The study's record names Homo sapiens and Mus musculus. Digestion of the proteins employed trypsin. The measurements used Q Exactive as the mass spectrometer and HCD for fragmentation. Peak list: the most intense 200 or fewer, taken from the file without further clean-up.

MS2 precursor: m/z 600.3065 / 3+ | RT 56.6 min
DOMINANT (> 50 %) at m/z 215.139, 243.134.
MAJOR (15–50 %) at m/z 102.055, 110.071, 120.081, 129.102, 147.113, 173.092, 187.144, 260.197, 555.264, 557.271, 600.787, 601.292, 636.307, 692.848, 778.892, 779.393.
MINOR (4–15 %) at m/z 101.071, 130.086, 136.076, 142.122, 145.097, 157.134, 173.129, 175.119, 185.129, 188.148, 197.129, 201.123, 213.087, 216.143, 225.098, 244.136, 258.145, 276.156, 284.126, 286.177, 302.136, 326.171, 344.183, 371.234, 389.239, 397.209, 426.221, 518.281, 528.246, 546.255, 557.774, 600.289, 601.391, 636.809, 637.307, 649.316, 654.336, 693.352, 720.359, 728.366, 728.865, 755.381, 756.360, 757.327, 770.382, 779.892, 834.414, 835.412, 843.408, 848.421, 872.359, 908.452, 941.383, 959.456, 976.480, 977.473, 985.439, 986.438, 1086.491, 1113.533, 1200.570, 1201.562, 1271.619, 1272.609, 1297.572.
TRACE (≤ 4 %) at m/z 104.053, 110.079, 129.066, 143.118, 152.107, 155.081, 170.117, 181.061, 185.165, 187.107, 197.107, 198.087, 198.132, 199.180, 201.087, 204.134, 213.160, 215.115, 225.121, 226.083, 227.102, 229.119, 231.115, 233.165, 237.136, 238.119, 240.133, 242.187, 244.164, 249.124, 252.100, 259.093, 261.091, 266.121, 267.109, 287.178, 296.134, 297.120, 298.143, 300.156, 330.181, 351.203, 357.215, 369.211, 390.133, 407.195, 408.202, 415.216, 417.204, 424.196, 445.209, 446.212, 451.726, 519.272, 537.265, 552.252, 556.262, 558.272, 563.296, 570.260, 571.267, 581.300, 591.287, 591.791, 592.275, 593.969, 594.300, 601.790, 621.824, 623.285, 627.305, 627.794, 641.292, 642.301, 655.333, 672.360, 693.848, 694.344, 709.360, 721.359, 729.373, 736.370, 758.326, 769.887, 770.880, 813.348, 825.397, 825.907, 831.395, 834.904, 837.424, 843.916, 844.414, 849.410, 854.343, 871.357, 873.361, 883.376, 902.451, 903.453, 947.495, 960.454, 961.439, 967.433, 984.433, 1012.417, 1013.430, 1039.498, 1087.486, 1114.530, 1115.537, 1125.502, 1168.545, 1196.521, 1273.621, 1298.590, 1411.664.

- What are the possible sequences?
  LETAIASHQQAMEELK, probability 0.99

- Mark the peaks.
  y1+ 147.113
y2+ 260.197
y3+ 389.239
y4+ 518.281
y5+ 649.316
y6+ 720.359
y7+ 848.421
y8+ 976.480
y9+ 1113.533
y9++ 557.271
y10+ 1200.570
y11++ 636.307
y12++ 692.848
y13++ 728.366
y14++ 778.892
y15++ 843.408
b2+ 243.134
b3+ 344.183
b4+ 415.216
y1-H2O+ 129.102
y1-NH3+ 130.086
y2-H2O+ 242.187
y7-NH3+ 831.395
y8-NH3+ 959.456
y10-NH3++ 592.275
y11-H2O++ 627.305
y11-NH3++ 627.794
y14-H2O++ 769.887
y14-NH3++ 770.382
y15-H2O++ 834.414
y15-NH3++ 834.904
b2-H2O+ 225.121
b3-H2O+ 326.171
b4-H2O+ 397.209
a2+ 215.139
internal TA-CO 145.097
internal TA-H2O 155.081
internal AI-CO 157.134
internal TA 173.092
internal AI 185.129
internal SH 225.098
internal EE 259.093
internal ME 261.091
internal ETA-H2O 284.126
internal TAI 286.177
internal ASH 296.134
internal ETA 302.136
internal TAIA 357.215
internal MEE 390.133
internal ASHQ 424.196
immonium Q 101.071
immonium E 102.055
immonium M 104.053
immonium H 110.071
a2+ M+1 216.143
b2+ M+1 244.136
internal TAI M+1 287.178
y9++ M+1 557.774
y9++ M+2 558.272
y11++ M+1 636.809
y11++ M+2 637.307
y12++ M+1 693.352
y12++ M+2 693.848
y12++ M+3 694.344
y6+ M+1 721.359
y13++ M+1 728.865
y13++ M+2 729.373
y14-NH3++ M+1 770.880
y14++ M+1 779.393
y14++ M+2 779.892
y15-NH3++ M+1 835.412
y15++ M+1 843.916
y15++ M+2 844.414
y8-NH3+ M+1 960.454
y9+ M+1 1114.530
y9+ M+2 1115.537

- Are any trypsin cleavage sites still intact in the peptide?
  It has none.